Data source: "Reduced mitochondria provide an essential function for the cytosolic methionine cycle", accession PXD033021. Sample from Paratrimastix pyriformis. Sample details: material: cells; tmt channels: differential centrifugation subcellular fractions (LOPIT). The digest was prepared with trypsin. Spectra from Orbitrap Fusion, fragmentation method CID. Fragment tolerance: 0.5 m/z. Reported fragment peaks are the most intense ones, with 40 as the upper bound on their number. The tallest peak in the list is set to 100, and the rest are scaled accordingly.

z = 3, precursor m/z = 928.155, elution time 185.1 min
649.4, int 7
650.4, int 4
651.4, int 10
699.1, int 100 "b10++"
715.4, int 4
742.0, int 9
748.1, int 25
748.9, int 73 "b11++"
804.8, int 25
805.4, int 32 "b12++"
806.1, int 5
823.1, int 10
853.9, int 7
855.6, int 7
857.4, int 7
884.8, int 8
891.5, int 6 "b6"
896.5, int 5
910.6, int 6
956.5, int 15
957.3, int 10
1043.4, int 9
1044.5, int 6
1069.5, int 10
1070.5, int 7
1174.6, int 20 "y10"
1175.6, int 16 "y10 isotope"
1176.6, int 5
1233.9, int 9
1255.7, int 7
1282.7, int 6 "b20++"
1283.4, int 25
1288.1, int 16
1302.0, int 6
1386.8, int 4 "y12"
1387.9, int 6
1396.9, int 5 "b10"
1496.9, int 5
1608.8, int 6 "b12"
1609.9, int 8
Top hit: (tmt)-YTVGLQYENVVLPLEC(cam)EDIVSL (uncertain, 60%)
Precursor neutral mass: 2781.443 Da